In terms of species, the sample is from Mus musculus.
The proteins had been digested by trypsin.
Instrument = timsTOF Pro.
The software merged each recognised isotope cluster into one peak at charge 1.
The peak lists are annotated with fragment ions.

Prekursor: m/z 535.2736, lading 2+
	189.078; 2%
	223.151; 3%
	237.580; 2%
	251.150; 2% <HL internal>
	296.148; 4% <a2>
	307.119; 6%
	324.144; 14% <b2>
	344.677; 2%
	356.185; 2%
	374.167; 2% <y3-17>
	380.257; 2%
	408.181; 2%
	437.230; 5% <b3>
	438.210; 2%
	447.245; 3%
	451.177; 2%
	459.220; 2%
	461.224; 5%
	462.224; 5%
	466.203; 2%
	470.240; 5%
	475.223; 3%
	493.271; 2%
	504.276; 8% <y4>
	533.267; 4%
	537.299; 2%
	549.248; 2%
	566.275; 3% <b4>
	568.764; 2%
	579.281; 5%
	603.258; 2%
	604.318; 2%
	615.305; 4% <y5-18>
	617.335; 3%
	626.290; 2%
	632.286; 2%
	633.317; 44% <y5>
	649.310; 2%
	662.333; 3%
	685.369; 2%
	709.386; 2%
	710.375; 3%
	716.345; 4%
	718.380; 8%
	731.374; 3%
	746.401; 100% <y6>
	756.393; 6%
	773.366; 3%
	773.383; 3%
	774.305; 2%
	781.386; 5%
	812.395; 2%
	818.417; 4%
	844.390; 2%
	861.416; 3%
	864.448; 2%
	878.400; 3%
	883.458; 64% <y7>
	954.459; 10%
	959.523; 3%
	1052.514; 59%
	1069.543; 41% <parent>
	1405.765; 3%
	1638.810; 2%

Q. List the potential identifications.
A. WHLEITDR - 98%

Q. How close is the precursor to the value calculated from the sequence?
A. m/z calculated: 535.2749. Resulting error: -2.4 ppm.

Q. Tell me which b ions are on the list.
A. b2, b3 and b4.